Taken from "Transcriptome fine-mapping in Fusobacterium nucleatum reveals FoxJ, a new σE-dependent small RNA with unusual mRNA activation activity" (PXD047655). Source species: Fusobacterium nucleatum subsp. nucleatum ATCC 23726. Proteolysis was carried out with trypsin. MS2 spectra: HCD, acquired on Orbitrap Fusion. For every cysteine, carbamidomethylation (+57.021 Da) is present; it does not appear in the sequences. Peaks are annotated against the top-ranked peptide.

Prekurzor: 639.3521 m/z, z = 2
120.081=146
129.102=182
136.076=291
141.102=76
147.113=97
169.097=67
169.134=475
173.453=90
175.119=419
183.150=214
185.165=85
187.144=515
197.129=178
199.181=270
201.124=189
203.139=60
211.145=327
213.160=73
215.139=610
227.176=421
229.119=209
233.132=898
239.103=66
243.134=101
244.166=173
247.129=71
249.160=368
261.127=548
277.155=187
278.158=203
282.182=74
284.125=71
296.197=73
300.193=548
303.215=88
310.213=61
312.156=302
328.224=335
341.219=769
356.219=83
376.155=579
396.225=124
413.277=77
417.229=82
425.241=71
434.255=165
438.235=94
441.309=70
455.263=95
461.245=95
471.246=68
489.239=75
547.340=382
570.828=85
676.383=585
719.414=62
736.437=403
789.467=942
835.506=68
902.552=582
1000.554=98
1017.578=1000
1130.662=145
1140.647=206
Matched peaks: 175.119 (y1), 303.215 (y2), 434.255 (y3), 547.340 (y4), 676.383 (y5), 789.467 (y6), 902.552 (y7), 1017.578 (y8), 1130.662 (y9), 261.127 (b2), 376.155 (b3), 489.239 (b4), 417.229 (y3-NH3), 1000.554 (y8-NH3), 197.129 (b2-CH4SO), 312.156 (b3-CH4SO), 425.241 (b4-CH4SO), 233.132 (a2), 461.245 (a4), 199.181 (internal-IL-CO), 201.124 (internal-LD-CO), 215.139 (internal-LE-CO), 227.176 (internal-IL), 229.119 (internal-LD), 243.134 (internal-LE), 356.219 (internal-ILE), 471.246 (internal-DILE)
Sequence: M[Oxidation]LDILEIMKR
Confidence in the match: 0.99
PTMs: oxidation on M1
Elemental formula: C55H100N14O16S2
Calculated mass: 1276.6883 Da
Matched intensity: 57%
Cleavages seen: 9 of 9
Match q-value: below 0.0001
Protein: 3-hydroxyacyl-[acyl-carrier-protein] dehydratase FabZ (fabZ, Q8R690)
Position in protein: 1-10
Taxon: Fusobacterium nucleatum